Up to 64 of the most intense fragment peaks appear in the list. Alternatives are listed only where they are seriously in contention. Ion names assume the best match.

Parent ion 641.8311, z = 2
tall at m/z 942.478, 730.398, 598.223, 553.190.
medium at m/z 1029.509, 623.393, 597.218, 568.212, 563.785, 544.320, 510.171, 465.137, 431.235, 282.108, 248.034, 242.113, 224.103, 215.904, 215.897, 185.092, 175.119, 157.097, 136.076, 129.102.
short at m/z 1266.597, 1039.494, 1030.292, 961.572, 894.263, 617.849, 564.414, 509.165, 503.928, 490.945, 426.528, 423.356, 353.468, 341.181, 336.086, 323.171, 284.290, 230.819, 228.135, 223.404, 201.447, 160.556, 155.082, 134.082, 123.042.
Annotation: 175.119 -> y1, 431.235 -> y3, 544.320 -> y4, 730.398 -> y5, 942.478 -> y7, 1029.509 -> y8, 563.785 -> y9^2, 157.097 -> b2, 341.181 -> b4, 323.171 -> b4-H2O, 129.102 -> a2, 155.082 -> int GP, 185.092 -> int PS, 224.103 -> int GPS-H2O, 242.113 -> int GPS
Peptide matches:
  VGPSPDWLQQR (secure)
Modifications: none
Chemical formula: C57H87N17O17
Monoisotopic mass: 1281.6466 Da
Intensity explained: 49%
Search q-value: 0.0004
Species: Synechocystis sp.

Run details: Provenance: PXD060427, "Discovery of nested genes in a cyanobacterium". Organism(s): Synechocystis sp. PCC 6803. High-density culture, rhamnose induction 24 h, bead lysis, DDM solubilisation, anti-FLAG M2 co-IP, FLAG peptide elution; Lys-C/trypsin digestion, StageTip cleanup; EASY-nLC 1200 C18 36 min gradient, Q Exactive HF DDA top7 HCD. The sample: strain: PCC 6803 wild type; material: cells; genotype: wild type carrying rhamnose-inducible FLAG-tagged protein plasmid; medium: CD medium, high-density cultivation; time: 24 h after rhamnose induction; extract: anti-FLAG co-immunoprecipitation eluate. Cleavage enzyme: trypsin. Instrument = Q Exactive HF. Processing: isotope clusters collapsed and converted to charge 1; other peaks left as measured.